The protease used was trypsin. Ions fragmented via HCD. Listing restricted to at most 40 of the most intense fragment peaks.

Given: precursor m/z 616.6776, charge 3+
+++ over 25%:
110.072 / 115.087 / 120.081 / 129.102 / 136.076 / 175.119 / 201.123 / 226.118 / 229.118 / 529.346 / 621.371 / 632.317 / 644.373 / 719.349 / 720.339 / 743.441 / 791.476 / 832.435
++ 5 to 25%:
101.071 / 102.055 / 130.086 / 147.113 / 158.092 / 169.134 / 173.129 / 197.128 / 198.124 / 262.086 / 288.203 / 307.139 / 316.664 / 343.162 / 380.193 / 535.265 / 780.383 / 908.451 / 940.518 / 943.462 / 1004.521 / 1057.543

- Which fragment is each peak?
  175.119,y1 +R
288.203,y2 +L
535.265,y4 +SC[+57.0215]
632.317,y5 +P
316.664,y5++
719.349,y6 +S
832.435,y7 +L
1057.543,y9 +PQ
621.371,b5
791.476,b7 +VA
158.092,y1-NH3
943.462,y8-NH3
169.134,b3-H2O++
173.129,int LS-CO
198.124,int PQ-CO
201.123,int LS
226.118,int PQ
380.193,int LEH
101.071,imm(Q)
102.055,imm(E)
110.072,imm(H)

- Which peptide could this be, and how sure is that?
  KLLEHVAPQLSPSC[+57.0215]LR, very strong, 99%

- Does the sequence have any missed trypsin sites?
  1, namely after K1.

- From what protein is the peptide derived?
  Signal-induced proliferation-associated protein 1 (SIPA1, Q96FS4), residues 294 to 309.

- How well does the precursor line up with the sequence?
  We calculate m/z 616.6769, so the error is +1.2 ppm.

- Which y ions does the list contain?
  y1, y2, y4, y5, y6, y7 and y9.